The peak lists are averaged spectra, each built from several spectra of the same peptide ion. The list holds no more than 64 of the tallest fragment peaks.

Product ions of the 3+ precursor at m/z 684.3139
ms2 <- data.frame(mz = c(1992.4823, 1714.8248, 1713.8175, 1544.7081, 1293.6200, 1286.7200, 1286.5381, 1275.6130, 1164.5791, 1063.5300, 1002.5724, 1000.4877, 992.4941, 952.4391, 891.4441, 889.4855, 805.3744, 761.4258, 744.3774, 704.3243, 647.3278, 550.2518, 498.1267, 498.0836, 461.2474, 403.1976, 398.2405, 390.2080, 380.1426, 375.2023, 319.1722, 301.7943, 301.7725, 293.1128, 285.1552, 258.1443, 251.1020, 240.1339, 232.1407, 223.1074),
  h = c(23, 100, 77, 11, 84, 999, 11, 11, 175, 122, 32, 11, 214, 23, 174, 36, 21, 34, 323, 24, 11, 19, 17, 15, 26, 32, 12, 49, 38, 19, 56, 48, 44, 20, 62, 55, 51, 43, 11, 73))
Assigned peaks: 232.1407 [y2 +GR] | 319.1722 [y3 +S] | 390.2080 [y4 +A] | 461.2474 [y5 +A] | 647.3278 [y6 +W] | 744.3774 [y7 +P] | 891.4441 [y8 +F] | 992.4941 [y9 +T] | 1063.5300 [y10 +A] | 1164.5791 [y11 +T] | 1293.6200 [y12 +E] | 258.1443 [b2 +EK] | 1275.6130 [y12-H2O] | 952.4391 [y17-H2O^2] | 240.1339 [b2-H2O]
What it could be:
- EKGISY(+79.97)ETATFPWAASGR - likely
- EKGIS(+79.97)YETATFPWAASGR - long shot
Protein match: Dihydrolipoyl dehydrogenase (lpdA, P0A9P0)
Location: 369-386
Species: Escherichia coli

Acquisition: The sample comes from Escherichia coli. Acquired with HCD fragmentation.